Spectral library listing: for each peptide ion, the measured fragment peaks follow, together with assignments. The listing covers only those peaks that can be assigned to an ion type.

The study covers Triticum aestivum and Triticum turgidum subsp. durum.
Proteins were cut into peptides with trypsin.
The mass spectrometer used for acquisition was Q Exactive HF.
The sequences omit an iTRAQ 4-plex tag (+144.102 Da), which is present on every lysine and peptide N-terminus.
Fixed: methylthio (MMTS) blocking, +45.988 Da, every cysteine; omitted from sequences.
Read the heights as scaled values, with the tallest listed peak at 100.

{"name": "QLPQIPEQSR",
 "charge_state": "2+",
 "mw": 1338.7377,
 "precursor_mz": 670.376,
 "mass_to_charge": [145.11, 175.12, 273.17, 355.16, 386.25, 599.27, 611.36, 616.30, 729.39, 954.49, 1067.58],
 "height": [22, 7, 29, 7, 10, 8, 8, 13, 6, 100, 21],
 "label": ["cleaved tag", "y1", "b1", "internal-PEQ", "b2", "y5-NH3", "b4", "y5", "y6", "y8", "y9"]}
Conf.: firm